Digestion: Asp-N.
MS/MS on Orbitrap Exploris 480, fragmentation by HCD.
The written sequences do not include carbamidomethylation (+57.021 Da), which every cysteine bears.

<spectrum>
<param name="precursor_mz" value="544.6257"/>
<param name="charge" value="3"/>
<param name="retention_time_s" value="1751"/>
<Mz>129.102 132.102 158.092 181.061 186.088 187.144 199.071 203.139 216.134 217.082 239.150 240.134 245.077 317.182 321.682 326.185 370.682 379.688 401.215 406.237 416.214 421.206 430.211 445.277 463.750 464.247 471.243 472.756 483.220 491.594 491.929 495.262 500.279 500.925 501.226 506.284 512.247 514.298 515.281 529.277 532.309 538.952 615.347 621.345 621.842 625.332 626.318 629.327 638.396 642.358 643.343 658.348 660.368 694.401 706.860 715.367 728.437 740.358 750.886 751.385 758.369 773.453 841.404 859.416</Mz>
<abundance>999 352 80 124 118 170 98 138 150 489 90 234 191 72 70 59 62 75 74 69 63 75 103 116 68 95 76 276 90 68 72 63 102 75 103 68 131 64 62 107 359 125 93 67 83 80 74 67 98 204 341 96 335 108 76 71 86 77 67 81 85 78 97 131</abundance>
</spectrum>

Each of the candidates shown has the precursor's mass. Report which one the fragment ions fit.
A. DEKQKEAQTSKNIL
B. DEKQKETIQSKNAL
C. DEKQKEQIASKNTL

It's B: DEKQKETIQSKNAL. How many b and y ions match? 8 for A, 18 for B and 10 for C.

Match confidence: 0.99
Fragment ions: 132.102 -> y_1 | 203.139 -> y_2 | 317.182 -> y_3 | 445.277 -> y_4 | 532.309 -> y_5 | 660.368 -> y_6 | 773.453 -> y_7 | 694.401 -> y_12^2+ | 506.284 -> y_13^3+ | 245.077 -> b_2 | 501.226 -> b_4 | 629.327 -> b_5 | 758.369 -> b_6 | 379.688 -> b_6^2+ | 859.416 -> b_7 | 430.211 -> b_7^2+ | 658.348 -> b_11^2+ | 715.367 -> b_12^2+ | 750.886 -> b_13^2+ | 514.298 -> y_5-H2O | 515.281 -> y_5-NH3 | 642.358 -> y_6-H2O | 643.343 -> y_6-NH3 | 321.682 -> y_6-H2O^2+ | 621.345 -> y_11-H2O^2+ | 621.842 -> y_11-NH3^2+ | 483.220 -> b_4-H2O | 740.358 -> b_6-H2O | 370.682 -> b_6-H2O^2+ | 841.404 -> b_7-H2O | 421.206 -> b_7-H2O^2+ | 706.860 -> b_12-NH3^2+ | 217.082 -> a_2 | 538.952 -> parent-NH3^3+ | 158.092 -> internal-NA-CO | 186.088 -> internal-NA | 216.134 -> internal-SK | 401.215 -> internal-SKNA | 751.385 -> b_13^2+ M+1